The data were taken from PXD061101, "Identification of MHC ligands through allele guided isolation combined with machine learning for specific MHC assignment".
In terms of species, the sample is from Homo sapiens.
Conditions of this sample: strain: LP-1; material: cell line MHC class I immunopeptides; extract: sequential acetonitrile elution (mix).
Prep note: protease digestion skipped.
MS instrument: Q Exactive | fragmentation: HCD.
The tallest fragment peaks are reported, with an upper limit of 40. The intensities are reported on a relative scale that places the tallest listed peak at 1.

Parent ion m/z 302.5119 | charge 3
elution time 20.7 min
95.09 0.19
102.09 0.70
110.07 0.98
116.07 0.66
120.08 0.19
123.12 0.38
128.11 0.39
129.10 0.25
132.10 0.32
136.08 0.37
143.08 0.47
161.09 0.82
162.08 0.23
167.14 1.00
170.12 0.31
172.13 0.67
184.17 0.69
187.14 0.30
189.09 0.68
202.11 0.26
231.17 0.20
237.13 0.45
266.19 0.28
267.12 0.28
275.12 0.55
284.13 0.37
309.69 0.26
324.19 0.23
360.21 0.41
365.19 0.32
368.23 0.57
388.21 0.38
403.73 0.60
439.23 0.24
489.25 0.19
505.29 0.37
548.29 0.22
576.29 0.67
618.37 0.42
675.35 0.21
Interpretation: VSTLHHVL
Probability: 0.99
Modified residues: none
Chemical formula: C41H68N12O11
Monoisotopic mass: 904.5131 Da
Mass error: +0.9 ppm
Intensity explained: 30%
Organism: Homo sapiens
Interpreted peaks: 110.07 is immonium H, 132.10 is y1, 231.17 is y2, 309.69 is y5(2+), 360.21 is y6(2+), 368.23 is y3, 388.21 is internal-LHH, 403.73 is y7(2+), 439.23 is internal-STLH, 489.25 is internal-TLHH, 505.29 is y4, 618.37 is y5, 675.35 is b6